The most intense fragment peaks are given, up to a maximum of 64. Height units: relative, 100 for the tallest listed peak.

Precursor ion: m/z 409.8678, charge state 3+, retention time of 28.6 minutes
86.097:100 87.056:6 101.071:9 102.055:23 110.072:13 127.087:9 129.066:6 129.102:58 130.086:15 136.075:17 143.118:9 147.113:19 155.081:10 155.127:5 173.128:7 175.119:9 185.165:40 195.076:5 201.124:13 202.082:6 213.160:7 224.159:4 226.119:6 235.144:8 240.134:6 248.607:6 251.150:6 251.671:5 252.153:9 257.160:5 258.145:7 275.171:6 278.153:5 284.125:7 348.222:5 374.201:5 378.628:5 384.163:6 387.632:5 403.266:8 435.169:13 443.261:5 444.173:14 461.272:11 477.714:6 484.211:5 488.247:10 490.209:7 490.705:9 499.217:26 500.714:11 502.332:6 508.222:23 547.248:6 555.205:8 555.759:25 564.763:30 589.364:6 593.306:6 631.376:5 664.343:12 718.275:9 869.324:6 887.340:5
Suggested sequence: VLSGEDKSNIK and a calcium ion in place of two protons (+37.947 Da), position not fixed by the fragments, fairly confident, 90%
Peaks accounted for: 86.097 (immonium L/I), 129.102 (y1-H2O), 185.165 (a2), 564.763 (y10^2+), 499.217 (y9-H2O^2+), 555.759 (y10-H2O^2+), 508.222 (y9^2+), 147.113 (y1), 130.086 (y1-NH3), 201.124 (int. LS), 461.272 (y4), 258.145 (int. LSG), 213.160 (b2), 173.128 (int. LS-CO), 240.134 (int. LSG-H2O), 87.056 (immonium N), 384.163 (b7^2+), 202.082 (int. SN), 589.364 (y5), 443.261 (y4-H2O)

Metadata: Enzymatic digestion was performed using trypsin. Mass spectrometer: Q Exactive Plus.